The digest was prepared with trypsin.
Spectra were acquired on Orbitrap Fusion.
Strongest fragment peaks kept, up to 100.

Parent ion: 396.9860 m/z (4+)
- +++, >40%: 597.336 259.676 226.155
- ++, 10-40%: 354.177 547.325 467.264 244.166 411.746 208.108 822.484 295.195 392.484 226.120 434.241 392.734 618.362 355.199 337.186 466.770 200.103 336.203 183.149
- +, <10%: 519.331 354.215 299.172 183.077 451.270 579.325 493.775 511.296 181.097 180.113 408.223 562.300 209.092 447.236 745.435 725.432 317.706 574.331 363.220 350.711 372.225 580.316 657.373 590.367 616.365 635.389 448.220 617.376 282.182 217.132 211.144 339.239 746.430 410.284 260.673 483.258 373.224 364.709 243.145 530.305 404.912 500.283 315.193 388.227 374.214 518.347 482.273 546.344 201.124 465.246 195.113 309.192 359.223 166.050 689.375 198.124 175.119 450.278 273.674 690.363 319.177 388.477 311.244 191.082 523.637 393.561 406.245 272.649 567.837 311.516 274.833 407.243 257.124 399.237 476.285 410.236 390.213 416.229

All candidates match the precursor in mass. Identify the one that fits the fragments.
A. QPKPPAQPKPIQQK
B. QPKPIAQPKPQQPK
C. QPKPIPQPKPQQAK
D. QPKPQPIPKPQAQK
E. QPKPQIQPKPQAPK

B: QPKPIAQPKPQQPK. Matches among the b and y ions: 6 for A, 17 for B, 6 for C, 7 for D and 8 for E.

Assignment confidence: firm, 99%
Fragment annotation:
183.149 int. PI-CO
198.124 a2
200.103 int. AQ
208.108 b2-H2O
209.092 b2-NH3
211.144 int. PI
217.132 b4-H2O²⁺
226.120 b2
226.155 y2-H2O
244.166 y2
257.124 int. QQ
273.674 b5-H2O²⁺
274.833 y7³⁺
282.182 int. PIA
299.172 y5²⁺
309.192 b6-H2O²⁺
336.203 b3-H2O
337.186 b3-NH3
339.239 int. KPI
354.177 int. PQQ
354.215 b3
355.199 y3-NH3
363.220 y6²⁺
372.225 y3
373.224 b7-H2O²⁺
392.484 precursor-H2O⁴⁺
392.734 precursor-NH3⁴⁺
411.746 y7²⁺
434.241 b4-NH3
451.270 b4
467.264 y8-NH3²⁺
482.273 y4-H2O
483.258 y4-NH3
500.283 y4
511.296 y9²⁺
546.344 b5-H2O
547.325 b5-NH3
567.837 y10²⁺
579.325 int. PKPQQ
580.316 y5-NH3
597.336 y5
616.365 y11²⁺
617.376 b6-H2O
618.362 b6-NH3
635.389 b6
725.432 y6
745.435 b7-H2O
746.430 b7-NH3
822.484 y7